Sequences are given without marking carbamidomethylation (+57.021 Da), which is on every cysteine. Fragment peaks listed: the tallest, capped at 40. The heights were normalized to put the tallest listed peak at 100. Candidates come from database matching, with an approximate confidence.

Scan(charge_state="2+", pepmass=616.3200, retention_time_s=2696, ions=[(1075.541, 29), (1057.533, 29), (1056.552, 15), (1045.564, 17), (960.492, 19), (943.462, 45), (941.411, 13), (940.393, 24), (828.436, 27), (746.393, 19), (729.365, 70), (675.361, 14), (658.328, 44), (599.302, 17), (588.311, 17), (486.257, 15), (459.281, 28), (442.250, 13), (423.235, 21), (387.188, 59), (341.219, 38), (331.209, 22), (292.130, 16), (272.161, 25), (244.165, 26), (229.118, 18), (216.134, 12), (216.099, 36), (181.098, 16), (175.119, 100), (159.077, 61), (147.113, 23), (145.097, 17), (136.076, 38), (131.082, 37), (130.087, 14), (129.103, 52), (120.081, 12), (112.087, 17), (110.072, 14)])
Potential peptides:
  SALDVASEQRR (prob. 0.90)
Modifications: none
Elemental formula: C49H86N18O19
Calculated mass: 1230.6317 Da
Error: -5.0 ppm
Matched intensity: 62%
Protein's organism: Homo sapiens
Precursor neutral mass: 1230.625 Da
Labelled peaks:
- 175.119: y(1)
- 729.365: y(6)-NH3
- 159.077: b(2)
- 387.188: b(4)
- 943.462: y(8)-NH3
- 658.328: y(5)-NH3
- 131.082: a(2)
- 1057.533: b(10)
- 459.281: y(3)
- 828.436: y(7)-NH3
- 244.165: a(3)
- 272.161: b(3)
- 423.235: y(7)²⁺
- 746.393: y(6)
- 960.492: y(8)
- 229.118: int LD
- 112.087: Imm-R-NH3
- 486.257: b(5)
- 1056.552: y(9)-NH3
- 675.361: y(5)
- 442.250: y(3)-NH3

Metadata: Organism of origin: Homo sapiens. Protease: trypsin. For these spectra the fragmentation method was HCD.